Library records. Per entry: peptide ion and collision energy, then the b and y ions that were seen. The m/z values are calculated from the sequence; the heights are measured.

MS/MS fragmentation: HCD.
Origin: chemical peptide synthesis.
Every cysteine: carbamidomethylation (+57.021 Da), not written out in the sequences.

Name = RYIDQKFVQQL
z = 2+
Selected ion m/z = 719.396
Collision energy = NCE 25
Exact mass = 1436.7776
#M/Z  Relative intensity  annotation
260.160  328  y2
388.219  302  y3
433.256  156  b3
525.790  103  b8^2+
548.283  1000  b4
589.819  398  b9^2+
634.356  103  y5
653.849  829  b10^2+
676.341  257  b5
804.436  382  b6
890.509  436  y7
951.505  277  b7
1050.573  678  b8
1178.632  525  b9
//

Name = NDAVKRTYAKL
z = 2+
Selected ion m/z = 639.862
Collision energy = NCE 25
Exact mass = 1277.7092
#M/Z  Relative intensity  annotation
132.102  53  y1
230.077  52  b2
260.197  91  y2
301.114  75  b3
400.183  36  b4
510.267  22  b9^2+
525.327  244  y9^2+
574.315  1000  b10^2+
582.840  31  y10^2+
751.446  27  y6
879.541  78  y7
948.490  33  b8
978.609  24  y8
1019.527  87  b9
//

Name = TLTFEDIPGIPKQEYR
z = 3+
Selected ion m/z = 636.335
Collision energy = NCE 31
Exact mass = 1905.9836
#M/Z  Relative intensity  annotation
175.119  34  y1
215.139  357  b2
316.187  74  b3
338.182  137  y2
362.193  16  y5^2+
410.719  218  y6^2+
495.772  18  y8^2+
544.298  737  y9^2+
595.283  84  y4
600.840  164  y10^2+
658.354  135  y11^2+
722.875  270  y12^2+
723.378  180  y5
785.412  15  b14^2+
796.409  136  y13^2+
820.431  709  y6
846.933  211  y14^2+
933.515  20  y7
990.537  113  y8
1087.567  1000  b10
1087.589  1000  y9
1200.674  25  y10
1315.700  36  y11
1444.743  15  y12
//

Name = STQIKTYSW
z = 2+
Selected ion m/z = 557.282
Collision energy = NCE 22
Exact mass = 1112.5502
#M/Z  Relative intensity  annotation
189.087  610  b2
205.097  975  y1
292.129  730  y2
317.146  371  b3
430.230  315  b4
455.237  62  b8^2+
463.243  796  y7^2+
513.766  167  y8^2+
556.240  86  y4
558.325  52  b5
659.372  108  b6
684.335  836  y5
797.419  1000  y6
822.436  427  b7
909.468  999  b8
925.478  995  y7
//

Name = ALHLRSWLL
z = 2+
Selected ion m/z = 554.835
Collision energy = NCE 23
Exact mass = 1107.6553
#M/Z  Relative intensity  annotation
132.102  63  y1
185.128  39  b2
245.186  98  y2
322.187  181  b3
431.265  13  y3
432.746  334  b7^2+
435.271  39  b4
462.774  946  y7^2+
489.288  1000  b8^2+
518.297  18  y4
519.316  66  y8^2+
591.373  40  b5
674.398  90  y5
678.405  31  b6
787.482  237  y6
864.484  192  b7
924.541  137  y7
977.568  113  b8
//

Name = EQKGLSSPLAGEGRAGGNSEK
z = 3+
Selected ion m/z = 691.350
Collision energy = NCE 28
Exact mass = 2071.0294
#M/Z  Relative intensity  annotation
147.113  122  y1
258.108  201  b2
386.203  40  b3
438.220  93  y9^2+
443.225  32  b4
531.252  44  y11^2+
556.309  54  b5
566.771  51  y12^2+
643.341  50  b6
671.839  307  y14^2+
715.355  248  y15^2+
758.871  599  y16^2+
815.413  224  y17^2+
843.924  1000  y18^2+
907.971  520  y19^2+
963.469  45  b20^2+
1061.497  41  y11
//

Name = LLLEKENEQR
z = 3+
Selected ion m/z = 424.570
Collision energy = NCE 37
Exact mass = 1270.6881
#M/Z  Relative intensity  annotation
175.119  301  y1
227.175  277  b2
303.178  588  y2
402.204  390  y6^2+
432.220  132  y3
466.725  96  y7^2+
523.267  94  y8^2+
546.263  611  y4
579.809  17  y9^2+
675.306  1000  y5
803.401  615  y6
932.443  342  y7
1045.527  33  y8
//

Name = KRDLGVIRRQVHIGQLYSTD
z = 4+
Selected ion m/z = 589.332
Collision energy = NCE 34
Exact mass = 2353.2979
#M/Z  Relative intensity  annotation
134.045  139  y1
235.092  224  y2
285.203  22  b2
322.124  23  y3
335.206  3  b6^2+
400.230  49  b3
408.255  13  b10^3+
441.277  4  b11^3+
469.798  7  b8^2+
485.188  4  y4
486.964  85  b12^3+
513.314  3  b4
524.658  35  b13^3+
543.666  238  b14^3+
547.849  13  b9^2+
586.352  1000  b15^3+
611.878  7  b10^2+
624.046  329  b16^3+
661.412  11  b11^2+
669.404  169  b6
678.401  98  b17^3+
707.411  42  b18^3+
729.942  17  b12^2+
814.995  27  b14^2+
879.024  46  b15^2+
935.566  9  b16^2+
//

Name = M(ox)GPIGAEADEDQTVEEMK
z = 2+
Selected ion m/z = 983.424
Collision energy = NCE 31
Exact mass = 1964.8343
#M/Z  Relative intensity  annotation
205.064  162  b2
278.153  177  y2
302.117  267  b3
472.222  190  b5
536.238  312  y4
635.307  208  y5
864.413  277  y7
979.440  242  y8
1108.483  209  y9
1223.510  248  y10
1294.547  352  y11
1423.589  474  y12
1494.626  211  y13
1551.648  1000  y14
//